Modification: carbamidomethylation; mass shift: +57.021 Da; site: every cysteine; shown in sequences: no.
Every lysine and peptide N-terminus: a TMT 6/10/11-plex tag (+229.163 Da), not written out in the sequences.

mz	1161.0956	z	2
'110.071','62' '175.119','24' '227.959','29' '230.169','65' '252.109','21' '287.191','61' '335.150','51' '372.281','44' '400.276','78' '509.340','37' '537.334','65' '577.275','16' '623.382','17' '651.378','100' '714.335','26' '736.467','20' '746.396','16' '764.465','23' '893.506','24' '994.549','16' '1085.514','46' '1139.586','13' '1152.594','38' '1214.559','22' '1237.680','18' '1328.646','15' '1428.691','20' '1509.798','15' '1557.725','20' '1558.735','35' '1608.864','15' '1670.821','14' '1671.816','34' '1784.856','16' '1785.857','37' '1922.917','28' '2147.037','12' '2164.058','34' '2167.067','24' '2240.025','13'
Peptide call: GLHNIETIEGTNVHLECR
Confidence: 99%
Also possible: none
Modified residues: only the fixed ones
Chemical formula: C95[13C]4H162N29[15N]O32S
Mass error: -1.3 ppm
Intensity explained: 76%
Protein: Titin (sls, Q9I7U4)
Precursor neutral mass: 2320.177 Da
Stretches of unproven order: G10-V13, L15-E16
Peaks accounted for:
110.071,imm. H
175.119,y1+
230.169,cleaved tag
252.109,internal-HN
287.191,b1+
335.150,y2+
372.281,a2+
400.276,b2+
509.340,a3+
537.334,b3+
577.275,y4+
623.382,a4+
651.378,b4+
714.335,y5+
736.467,a5+
764.465,b5+
893.506,b6+
994.549,b7+
1085.514,y9+
1152.594,parent-NH3++
1214.559,y10+
1428.691,y12+
1557.725,y13+
1558.735,y13+ M+1
1670.821,y14+
1784.856,y15+

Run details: The material is from Drosophila melanogaster. Conditions of this sample: material: embryos; time: 18-24 h after egg laying; extract: anti-HA immunoprecipitation; mixed conditions: BRWD3-HA IP and Oregon-R control IP, 3 replicates each. The peptides come from proteins digested with trypsin. Instrument: Orbitrap Fusion; fragmentation: HCD.